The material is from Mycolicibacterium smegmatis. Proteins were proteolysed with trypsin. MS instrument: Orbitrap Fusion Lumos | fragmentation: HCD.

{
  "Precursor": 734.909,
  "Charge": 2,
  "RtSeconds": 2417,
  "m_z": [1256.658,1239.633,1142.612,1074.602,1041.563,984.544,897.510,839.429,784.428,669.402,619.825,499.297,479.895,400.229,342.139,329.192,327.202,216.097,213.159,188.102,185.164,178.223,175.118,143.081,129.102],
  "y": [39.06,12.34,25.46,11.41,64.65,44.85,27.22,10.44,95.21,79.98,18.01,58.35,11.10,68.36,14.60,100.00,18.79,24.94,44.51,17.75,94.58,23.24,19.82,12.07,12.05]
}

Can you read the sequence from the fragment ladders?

With m/z 734.909 and charge 2+, the precursor has a neutral mass of 1467.803 Da.

Reading the y ions from the C-terminus, with water plus a proton (19.018) as the start:
y1 175.118: +156.100 = R
y3 329.192: +154.074 = a gap (could be G + P, in either order)
y4 400.229: +71.037 = A
y5 499.297: +99.068 = V
y7 669.402: +170.105 = a gap (could be A + V, or G + L/I, in either order)
y8 784.428: +115.026 = D
y9 897.510: +113.082 = L/I
y10 984.544: +87.034 = S
y11 1041.563: +57.019 = G
y12 1142.612: +101.049 = T
y13 1256.658: +114.046 = N
Subtract the last y ion from the whole peptide (MH+): 212.15 = a gap (could be L/I + V, in either order)

With a proton (1.007) as the starting point, the b ladder from the N-terminus reads:
b2 213.159: +212.152 = a gap (could be L/I + V, in either order)
b3 327.202: +114.043 = N

Partial sequence: [212.152 Da]NTGSLD[170.105 Da]VA[154.074 Da]R. L stands for leucine or isoleucine, which have the same mass.

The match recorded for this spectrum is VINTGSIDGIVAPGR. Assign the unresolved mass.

VI weighs 212.152, for the gap of 212.152.
GI weighs 170.106, for the gap of 170.105.
PG weighs 154.074, for the gap of 154.074.
Peptide mass: 1467.805 Da (calculated).

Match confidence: 99%
Fragment ions: 175.118 = y1, 329.192 = y3, 400.229 = y4, 499.297 = y5, 669.402 = y7, 784.428 = y8, 897.510 = y9, 984.544 = y10, 1041.563 = y11, 1142.612 = y12, 1256.658 = y13, 213.159 = b2, 327.202 = b3, 1239.633 = y13-NH3, 619.825 = y13-H2O(2+), 839.429 = b9-H2O, 185.164 = a2, 188.102 = internal-NT-CO, 216.097 = internal-NT